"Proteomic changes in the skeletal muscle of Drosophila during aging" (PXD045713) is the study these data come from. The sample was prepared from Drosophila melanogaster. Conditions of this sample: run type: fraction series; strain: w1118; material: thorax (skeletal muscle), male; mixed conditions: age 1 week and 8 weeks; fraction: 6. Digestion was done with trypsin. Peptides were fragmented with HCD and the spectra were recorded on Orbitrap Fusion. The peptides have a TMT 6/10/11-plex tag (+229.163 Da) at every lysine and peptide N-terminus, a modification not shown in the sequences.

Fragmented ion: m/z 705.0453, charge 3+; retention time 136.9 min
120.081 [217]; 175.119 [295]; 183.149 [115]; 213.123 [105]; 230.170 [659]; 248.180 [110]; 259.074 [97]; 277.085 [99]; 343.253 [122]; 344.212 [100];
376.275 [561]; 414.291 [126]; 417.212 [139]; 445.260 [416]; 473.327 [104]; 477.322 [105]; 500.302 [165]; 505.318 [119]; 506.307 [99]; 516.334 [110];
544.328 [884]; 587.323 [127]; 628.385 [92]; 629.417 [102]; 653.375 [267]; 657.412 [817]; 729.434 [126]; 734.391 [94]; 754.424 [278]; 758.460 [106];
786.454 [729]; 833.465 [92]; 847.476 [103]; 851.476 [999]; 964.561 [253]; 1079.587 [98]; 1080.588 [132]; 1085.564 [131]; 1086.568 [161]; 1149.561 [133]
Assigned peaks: 851.476 = y(7), 544.328 = b(3), 657.412 = b(4), 786.454 = b(5), 230.170 = intact tag, 445.260 = b(2), 175.119 = y(1), 754.424 = y(6), 653.375 = y(5), 964.561 = y(8), 120.081 = Imm-F, 1086.568 = b(8)-CH4SO isotope, 417.212 = internal-PTFA, 1149.561 = b(8), 1080.588 = y(9) isotope, 1085.564 = b(8)-CH4SO, 516.334 = a(3), 758.460 = a(5), 629.417 = a(4), 344.212 = b(1), 277.085 = internal-EM[Oxidation], 506.307 = y(4), 1079.587 = y(9), 259.074 = internal-EM[Oxidation]-H2O, 833.465 = y(7)-H2O
Match: NTVLEM[Oxidation]TDLPTFAFLR
ID confidence: confident
Could also be: nothing close
Molecular formula: C93[13C]4H154N21[15N]O28S
Error: +0.6 ppm
Cleavages seen: 12 of 15
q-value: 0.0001
From protein: UDP-glucuronosyltransferase (Ugt49B1, Q9W2J4)
Taxon: Drosophila melanogaster
Precursor neutral mass: 2112.114 Da
Residues the ladder does not order: M6-T7, A13-L15